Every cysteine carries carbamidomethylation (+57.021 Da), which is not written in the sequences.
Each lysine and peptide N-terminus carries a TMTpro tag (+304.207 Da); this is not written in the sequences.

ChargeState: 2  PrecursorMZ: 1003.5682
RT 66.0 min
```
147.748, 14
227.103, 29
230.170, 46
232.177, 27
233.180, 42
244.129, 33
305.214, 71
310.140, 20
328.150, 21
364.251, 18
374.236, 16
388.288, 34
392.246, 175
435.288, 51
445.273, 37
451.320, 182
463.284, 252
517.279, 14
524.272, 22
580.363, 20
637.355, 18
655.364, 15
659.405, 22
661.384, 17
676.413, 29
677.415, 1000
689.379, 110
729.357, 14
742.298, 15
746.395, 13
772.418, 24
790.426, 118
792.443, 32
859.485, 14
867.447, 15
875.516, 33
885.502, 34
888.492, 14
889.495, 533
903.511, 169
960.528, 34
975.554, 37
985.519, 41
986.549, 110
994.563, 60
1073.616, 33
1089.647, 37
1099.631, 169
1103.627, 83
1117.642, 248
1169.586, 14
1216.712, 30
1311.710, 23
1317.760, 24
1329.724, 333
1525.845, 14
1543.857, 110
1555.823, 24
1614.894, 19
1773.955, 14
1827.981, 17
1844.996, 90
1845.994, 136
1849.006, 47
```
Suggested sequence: SAPETLTLPDPEK - high
Elemental formula: C77[13C]14H150N16[15N]4O29; Monoisotopic mass: 2005.1229 Da; Error: -0.5 ppm; Bonds covered: 10 of 12; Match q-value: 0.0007; Protein: Cytoplasmic phosphatidylinositol transfer protein 1 (Pitpnc1, Q8K4R4); Position in protein: 299-311; Observed mass: 2005.122 Da
Fragment annotation: 227.103 int PE, 305.214 whole tag, 310.140 int PDP, 328.150 int PET, 364.251 a1, 392.246 b1, 435.288 a2, 445.273 b2-18, 451.320 y1, 463.284 b2, 580.363 y2, 655.364 int PETLTL, 659.405 y3-18, 661.384 a4, 677.415 y3, 689.379 b4, 790.426 b5, 792.443 y4, 875.516 a6, 885.502 b6-18, 889.495 y5, 903.511 b6, 986.549 b7-18, 994.563 precursor-18^2, 1089.647 a8, 1099.631 b8-18, 1103.627 y7, 1117.642 b8, 1216.712 y8, 1311.710 b10-18, 1317.760 y9, 1329.724 b10, 1525.845 y11-18, 1543.857 y11, 1555.823 b12, 1614.894 y12

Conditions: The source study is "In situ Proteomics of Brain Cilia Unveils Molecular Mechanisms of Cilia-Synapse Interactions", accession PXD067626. Material from Mus musculus was analysed. Proximity biotinylation with an Arl13b-TurboID knock-in mouse was used to map the proteome of primary cilia in brain and compare it with kidney cilia. Streptavidin-enriched biotinylated proteins from TurboID and control tissues were quantified by multiplexed TMTpro proteomics after high-pH fractionation. Conditions of this sample: extract: streptavidin-enriched biotinylated proteins; fraction: fraction 4. Protease used: trypsin. Fragmentation type: HCD.